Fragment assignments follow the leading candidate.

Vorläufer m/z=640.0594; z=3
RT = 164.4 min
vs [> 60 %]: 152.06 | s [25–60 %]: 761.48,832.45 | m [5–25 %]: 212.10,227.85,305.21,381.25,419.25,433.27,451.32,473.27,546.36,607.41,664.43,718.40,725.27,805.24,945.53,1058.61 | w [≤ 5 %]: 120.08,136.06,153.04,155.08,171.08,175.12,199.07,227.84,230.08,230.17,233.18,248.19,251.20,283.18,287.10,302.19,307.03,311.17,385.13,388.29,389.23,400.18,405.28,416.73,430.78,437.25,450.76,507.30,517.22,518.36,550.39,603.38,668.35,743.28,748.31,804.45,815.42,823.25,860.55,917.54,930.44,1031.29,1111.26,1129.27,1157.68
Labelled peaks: 451.32 -> y1, 550.39 -> y2, 607.41 -> y3, 664.43 -> y4, 761.48 -> y5, 381.25 -> y5 2+, 860.55 -> y6, 430.78 -> y6 2+, 433.27 -> b1, 546.36 -> b2, 603.38 -> b3, 718.40 -> b4, 832.45 -> b5, 945.53 -> b6, 1058.61 -> b7, 1157.68 -> b8, 815.42 -> b5-NH3, 405.28 -> a1, 518.36 -> a2, 804.45 -> a5, 917.54 -> a6, 155.08 -> internal PG, 212.10 -> internal PGG, 230.08 -> internal DN, 287.10 -> internal GDN, 311.17 -> internal VPGG, 400.18 -> internal IGDN, 305.21 -> whole tag
Peptide: (+304.21)-QIGDNLIVPGGVK(+304.21) (99%)
Chemical formula: C74[13C]14H150N18[15N]4O24 | Bonds covered: 12 of 12 | Source protein: Dihydropyrimidinase-related protein 3 (DPYSL3, Q14195) | Position in protein: 44-56 | Observed mass: 1917.156 Da | Residues whose order the peaks leave open: none

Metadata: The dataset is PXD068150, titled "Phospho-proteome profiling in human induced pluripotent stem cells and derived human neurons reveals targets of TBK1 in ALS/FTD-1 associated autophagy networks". Derived from Homo sapiens. Sample details: method: TMTpro 18-plex, Orbitrap HCD MS2. Cleaved with trypsin. For these spectra the fragmentation method was HCD.